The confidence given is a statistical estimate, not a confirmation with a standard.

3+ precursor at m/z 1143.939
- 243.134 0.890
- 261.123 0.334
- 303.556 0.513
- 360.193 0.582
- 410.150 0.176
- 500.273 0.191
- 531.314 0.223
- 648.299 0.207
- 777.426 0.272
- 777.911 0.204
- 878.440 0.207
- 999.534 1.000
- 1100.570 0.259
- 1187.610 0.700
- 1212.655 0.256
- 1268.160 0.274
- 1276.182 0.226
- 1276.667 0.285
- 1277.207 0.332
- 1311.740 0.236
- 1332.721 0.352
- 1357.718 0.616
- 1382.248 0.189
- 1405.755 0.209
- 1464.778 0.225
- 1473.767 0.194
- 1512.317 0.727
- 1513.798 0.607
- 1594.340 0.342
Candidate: EIYPYVIQELRPTLNELGISTPEELGLDKV via the M+1 peak 30%; or EIYPYVIQELRPTLN(deam)ELGISTPEELGLDKV 5%
Peaks accounted for for the first candidate: 999.53 = y9+, 243.13 = b2+, 1512.32 = y27++, 1187.61 = y11+, 1357.72 = y13+, 360.19 = internal PYV, 1332.72 = y24++, 261.12 = internal YP, 1100.57 = y10+, 1276.18 = y23++, 531.31 = y5+, 648.30 = b5-H2O+, 500.27 = y9++, 1382.25 = y25++

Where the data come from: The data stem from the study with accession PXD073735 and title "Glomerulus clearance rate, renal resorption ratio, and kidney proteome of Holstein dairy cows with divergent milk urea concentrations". The material is from Bos taurus. The proteins had been digested by trypsin. The experiment used Q Exactive HF as its mass spectrometer.